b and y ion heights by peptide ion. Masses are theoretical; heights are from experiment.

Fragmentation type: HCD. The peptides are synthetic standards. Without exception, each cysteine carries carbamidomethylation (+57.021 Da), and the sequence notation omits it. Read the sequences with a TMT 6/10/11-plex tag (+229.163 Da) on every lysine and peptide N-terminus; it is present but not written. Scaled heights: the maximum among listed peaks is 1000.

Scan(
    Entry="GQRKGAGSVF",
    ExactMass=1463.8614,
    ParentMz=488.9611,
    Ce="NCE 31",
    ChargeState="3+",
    peak_list={650.398: (290, "b9(2+)"), 600.864: (275, "b8(2+)"), 571.351: (43, "b3"), 557.348: (43, "b7(2+)"), 525.817: (29, "y8(2+)"), 464.808: (58, "b4(2+)"), 287.192: (43, "b1"), 286.179: (72, "b3(2+)"), 265.155: (130, "y2"), 166.086: (1000, "y1")}
)

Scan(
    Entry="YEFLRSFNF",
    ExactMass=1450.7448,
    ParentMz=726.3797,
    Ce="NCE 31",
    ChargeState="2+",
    peak_list={1059.526: (640, "y8"), 938.530: (70, "b5"), 930.483: (630, "y7"), 782.429: (700, "b4"), 670.331: (330, "y5"), 669.345: (680, "b3"), 643.840: (1000, "b8(2+)"), 586.819: (210, "b7(2+)"), 522.276: (660, "b2"), 513.284: (160, "b6(2+)"), 469.768: (590, "b5(2+)"), 393.234: (360, "b1"), 280.129: (240, "y2"), 166.086: (130, "y1")}
)

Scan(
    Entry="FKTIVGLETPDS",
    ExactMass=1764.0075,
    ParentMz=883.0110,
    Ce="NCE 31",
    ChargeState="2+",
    peak_list={1447.892: (100, "b9"), 1346.845: (120, "b8"), 1217.802: (50, "b7"), 1104.718: (50, "b6"), 1047.697: (90, "b5"), 948.628: (60, "b4"), 835.544: (30, "b3"), 830.490: (190, "b11(2+)"), 734.497: (30, "b2"), 724.450: (1000, "b9(2+)"), 718.325: (10, "y7"), 673.926: (940, "b8(2+)"), 609.405: (330, "b7(2+)"), 552.863: (260, "b6(2+)"), 419.177: (240, "y4"), 377.239: (30, "b1"), 318.130: (950, "y3"), 221.077: (50, "y2")}
)

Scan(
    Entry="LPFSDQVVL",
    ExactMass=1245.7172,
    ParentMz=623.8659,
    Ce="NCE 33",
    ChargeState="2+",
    peak_list={1115.630: (20, "b8"), 1016.561: (460, "b7"), 917.493: (1000, "b6"), 789.434: (250, "b5"), 674.407: (280, "b4"), 587.375: (350, "b3"), 440.307: (30, "b2"), 343.254: (250, "b1"), 231.170: (310, "y2"), 132.102: (30, "y1")}
)

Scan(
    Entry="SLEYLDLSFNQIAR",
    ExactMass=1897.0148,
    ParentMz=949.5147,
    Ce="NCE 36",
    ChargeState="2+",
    peak_list={1723.910: (70, "b13"), 1581.827: (130, "y13"), 1539.789: (40, "b11"), 1468.743: (210, "y12"), 1411.731: (60, "b10"), 1339.700: (330, "y11"), 1297.688: (30, "b9"), 1176.637: (210, "y10"), 1150.619: (170, "b8"), 1063.587: (400, "b7"), 950.503: (760, "b6"), 948.526: (1000, "y8"), 835.476: (320, "b5"), 748.410: (70, "y6"), 722.392: (360, "b4"), 601.342: (60, "y5"), 559.329: (640, "b3"), 487.299: (60, "y4"), 430.286: (250, "b2"), 359.240: (50, "y3"), 317.202: (460, "b1"), 246.156: (60, "y2"), 175.119: (290, "y1")}
)